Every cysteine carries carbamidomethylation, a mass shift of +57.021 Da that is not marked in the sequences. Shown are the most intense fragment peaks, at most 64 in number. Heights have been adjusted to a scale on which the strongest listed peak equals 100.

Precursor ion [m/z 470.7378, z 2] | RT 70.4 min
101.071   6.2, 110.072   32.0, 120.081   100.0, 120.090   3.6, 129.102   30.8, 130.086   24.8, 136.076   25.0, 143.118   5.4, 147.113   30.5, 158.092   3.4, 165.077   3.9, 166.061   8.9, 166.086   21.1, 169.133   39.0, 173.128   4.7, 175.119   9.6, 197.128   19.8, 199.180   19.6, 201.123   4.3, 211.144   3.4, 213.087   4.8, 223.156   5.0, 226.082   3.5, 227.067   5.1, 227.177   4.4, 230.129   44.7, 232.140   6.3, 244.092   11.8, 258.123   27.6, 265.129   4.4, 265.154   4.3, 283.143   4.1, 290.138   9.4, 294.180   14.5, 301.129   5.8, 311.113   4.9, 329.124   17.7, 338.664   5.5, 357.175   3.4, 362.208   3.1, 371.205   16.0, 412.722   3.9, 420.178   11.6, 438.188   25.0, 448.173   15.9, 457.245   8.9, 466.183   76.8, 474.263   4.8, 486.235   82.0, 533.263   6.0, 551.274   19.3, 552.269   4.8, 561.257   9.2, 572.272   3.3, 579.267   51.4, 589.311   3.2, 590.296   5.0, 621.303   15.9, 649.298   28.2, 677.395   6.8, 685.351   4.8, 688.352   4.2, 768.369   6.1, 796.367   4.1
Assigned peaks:
m/z 110.072: imm. H
m/z 120.081: imm. F
m/z 136.076: imm. Y
m/z 166.061: b1
m/z 166.086: y1
m/z 169.133: internal PV-CO
m/z 197.128: internal PV
m/z 211.144: internal IP
m/z 265.154: y2
m/z 290.138: b4(2+)
m/z 301.129: a2
m/z 311.113: b2-H2O
m/z 329.124: b2
m/z 338.664: b5(2+)
m/z 362.208: y3
m/z 438.188: a3
m/z 448.173: b3-H2O
m/z 466.183: b3
m/z 551.274: a4
m/z 561.257: b4-H2O
m/z 579.267: b4
Likeliest peptide: (+27.99)-HYHIPVF
Confidence in the match: 85%
Also possible: other, 15%
Mods: formylation on the N-terminus; Formula: C47H61N11O10; Monoisotopic mass: 939.4603 Da; Bonds covered: 6 of 6; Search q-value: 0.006; Organism: Homo sapiens; Stretches of unproven order: none

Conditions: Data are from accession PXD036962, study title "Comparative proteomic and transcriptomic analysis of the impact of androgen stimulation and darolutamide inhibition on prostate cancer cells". The origin of the sample is Homo sapiens. Experimental condition: strain: VCaP; material: prostate cancer cell line. Digestion: trypsin. How were the spectra acquired? On Q Exactive Plus, using HCD.